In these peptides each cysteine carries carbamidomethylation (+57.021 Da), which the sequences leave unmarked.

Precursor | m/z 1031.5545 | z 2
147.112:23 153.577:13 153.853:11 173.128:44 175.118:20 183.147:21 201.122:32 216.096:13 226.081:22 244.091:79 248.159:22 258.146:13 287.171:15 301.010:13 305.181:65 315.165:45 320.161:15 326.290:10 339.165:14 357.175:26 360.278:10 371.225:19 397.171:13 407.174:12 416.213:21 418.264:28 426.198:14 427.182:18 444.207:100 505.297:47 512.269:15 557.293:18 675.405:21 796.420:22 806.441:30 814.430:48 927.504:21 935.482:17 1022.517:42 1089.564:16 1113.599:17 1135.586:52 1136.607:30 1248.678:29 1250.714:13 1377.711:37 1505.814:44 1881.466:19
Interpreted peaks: 147.112 y1, 173.128 a2, 201.122 b2, 216.096 int NE-CO, 226.081 int NE-H2O, 244.091 int NE, 248.159 y2, 258.146 int KE, 287.171 a3, 305.181 y3, 315.165 b3, 339.165 int LNE-H2O, 357.175 int LNE, 371.225 int EIK, 416.213 a4, 418.264 y4, 426.198 b4-H2O, 427.182 b4-NH3, 444.207 b4, 505.297 y5, 557.293 b5, 675.405 y7, 796.420 b7-H2O, 806.441 y8, 814.430 b7, 927.504 b8, 935.482 y9, 1022.517 y10, 1135.586 y11, 1248.678 y12, 1377.711 y13, 1505.814 y14
Call: SLNEIKEILSEMGLSLGTK - 0.99
Mods: none | Mass error: -4.0 ppm | Share of listed intensity explained: 81% | Backbone bonds with an ion: 16 of 18 | Source protein: DNA-directed RNA polymerase subunit alpha (rpoA, A0A0K2G9L2) | Precursor neutral mass: 2061.094 Da

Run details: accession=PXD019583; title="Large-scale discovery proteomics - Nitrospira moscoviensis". Source species: Nitrospira moscoviensis. Sample details: run type: fraction series; strain: M-1; genome: NZ_CP011801.1; material: cells; medium: NOB mineral salts medium with nitrite; setting: membrane bioreactor, steady state; extract: soluble protein fraction, high pH reversed-phase fractionated; fraction: high pH fraction 7. Peptides were generated by digestion with trypsin. Analysis was carried out on Q Exactive.